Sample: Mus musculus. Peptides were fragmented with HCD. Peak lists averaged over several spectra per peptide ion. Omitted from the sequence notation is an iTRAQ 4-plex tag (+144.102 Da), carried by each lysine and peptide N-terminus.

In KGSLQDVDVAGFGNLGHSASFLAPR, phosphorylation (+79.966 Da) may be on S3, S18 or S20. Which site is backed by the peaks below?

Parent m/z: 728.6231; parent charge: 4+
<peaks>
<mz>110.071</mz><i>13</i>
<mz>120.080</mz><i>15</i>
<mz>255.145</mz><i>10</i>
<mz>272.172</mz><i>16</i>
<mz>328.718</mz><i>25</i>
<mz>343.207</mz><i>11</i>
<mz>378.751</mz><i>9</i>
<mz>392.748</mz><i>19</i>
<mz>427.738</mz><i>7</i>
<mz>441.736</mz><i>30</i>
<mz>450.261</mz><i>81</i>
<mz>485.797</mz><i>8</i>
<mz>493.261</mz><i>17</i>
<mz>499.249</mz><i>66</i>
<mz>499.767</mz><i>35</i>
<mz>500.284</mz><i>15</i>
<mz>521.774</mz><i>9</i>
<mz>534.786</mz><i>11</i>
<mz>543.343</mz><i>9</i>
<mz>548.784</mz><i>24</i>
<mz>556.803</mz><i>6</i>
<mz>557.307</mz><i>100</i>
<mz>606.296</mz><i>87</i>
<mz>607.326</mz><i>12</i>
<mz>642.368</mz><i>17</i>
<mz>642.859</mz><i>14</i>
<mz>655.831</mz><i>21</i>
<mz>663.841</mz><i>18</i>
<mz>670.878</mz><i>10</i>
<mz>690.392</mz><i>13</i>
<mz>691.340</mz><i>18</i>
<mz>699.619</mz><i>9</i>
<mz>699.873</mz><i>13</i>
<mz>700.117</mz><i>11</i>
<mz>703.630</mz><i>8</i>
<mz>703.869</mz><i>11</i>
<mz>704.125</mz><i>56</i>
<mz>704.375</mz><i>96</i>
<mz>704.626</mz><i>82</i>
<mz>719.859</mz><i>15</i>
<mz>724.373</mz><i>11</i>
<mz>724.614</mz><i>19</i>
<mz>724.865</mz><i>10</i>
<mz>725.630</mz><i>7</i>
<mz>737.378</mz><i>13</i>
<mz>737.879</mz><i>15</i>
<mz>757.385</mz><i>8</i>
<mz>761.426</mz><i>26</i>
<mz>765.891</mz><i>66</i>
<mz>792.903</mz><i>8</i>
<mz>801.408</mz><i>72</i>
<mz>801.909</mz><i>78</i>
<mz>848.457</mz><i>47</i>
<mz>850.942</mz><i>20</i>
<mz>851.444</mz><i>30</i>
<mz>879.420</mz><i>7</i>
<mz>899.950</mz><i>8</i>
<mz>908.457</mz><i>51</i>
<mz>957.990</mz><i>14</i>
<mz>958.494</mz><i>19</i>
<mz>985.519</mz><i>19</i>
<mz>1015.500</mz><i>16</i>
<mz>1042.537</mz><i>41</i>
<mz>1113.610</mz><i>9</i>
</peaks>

Answer: S3 (KGS(ph)LQDVDVAGFGNLGHSASFLAPR). Looking at b8^2 at 606.296, y15^2 at 765.891 and y16^2 at 801.408, the match is with S3, not with S18. Looking at b8^2 at 606.296, y15^2 at 765.891 and y16^2 at 801.408, the match is with S3, not with S20.

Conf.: 99%
Labelled peaks: 272.17 [y2] | 343.21 [y3] | 690.39 [y6] | 761.43 [y7] | 848.46 [y8] | 985.52 [y9] | 493.26 [y9^2] | 1042.54 [y10] | 521.77 [y10^2] | 663.84 [y13^2] | 737.38 [y14^2] | 765.89 [y15^2] | 801.41 [y16^2] | 850.94 [y17^2] | 908.46 [y18^2] | 957.99 [y19^2] | 1015.50 [y20^2] | 441.74 [b5^2] | 499.25 [b6^2] | 548.78 [b7^2] | 606.30 [b8^2] | 655.83 [b9^2] | 719.86 [b11^2] | 255.15 [y2-NH3] | 757.39 [y15-NH3^2] | 792.90 [y16-NH3^2] | 899.95 [y18-NH3^2] | 543.34 [b3-H3PO4] | 328.72 [b4-H3PO4^2] | 392.75 [b5-H3PO4^2] | 450.26 [b6-H3PO4^2] | 1113.61 [b8-H3PO4] | 557.31 [b8-H3PO4^2] | 670.88 [b11-H3PO4^2] | 704.13 [prec-H3PO4^4] | 110.07 [imm H] | 120.08 [imm F] | 704.38 [prec-H3PO4^4 M+1] | 704.63 [prec-H3PO4^4 M+2] | 737.88 [y14^2 M+1] | 801.91 [y16^2 M+1] | 851.44 [y17^2 M+1] | 958.49 [y19^2 M+1]